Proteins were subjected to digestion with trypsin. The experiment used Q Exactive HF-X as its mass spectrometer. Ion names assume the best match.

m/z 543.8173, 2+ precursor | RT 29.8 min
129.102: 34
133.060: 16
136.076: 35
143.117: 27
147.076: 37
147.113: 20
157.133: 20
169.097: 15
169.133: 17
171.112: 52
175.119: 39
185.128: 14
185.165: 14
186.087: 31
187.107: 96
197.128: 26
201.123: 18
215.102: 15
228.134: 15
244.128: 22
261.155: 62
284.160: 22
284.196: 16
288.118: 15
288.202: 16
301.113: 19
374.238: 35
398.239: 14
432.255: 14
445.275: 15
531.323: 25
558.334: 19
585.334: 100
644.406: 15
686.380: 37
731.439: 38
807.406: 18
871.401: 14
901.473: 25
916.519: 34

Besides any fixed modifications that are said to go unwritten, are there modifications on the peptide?
No modifications to list.

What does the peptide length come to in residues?
Number of residues: 11.

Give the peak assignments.
m/z 175.12: y1 +R
m/z 432.26: y4 +SAV
m/z 531.32: y5 +V
m/z 644.41: y6 +L
m/z 731.44: y7 +S
m/z 916.52: y9 +GQ
m/z 171.11: b2 +VA
m/z 228.13: b3 +G
m/z 143.12: a2

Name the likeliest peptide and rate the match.
VAGQSLVSAVR (prob. 99%)

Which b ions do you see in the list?
b2 and b3.

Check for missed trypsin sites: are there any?
Missed cleavages: none.

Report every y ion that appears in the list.
y1, y4, y5, y6, y7 and y9.

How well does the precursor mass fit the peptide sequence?
Theoretical m/z = 543.8169, thus error = +0.7 ppm.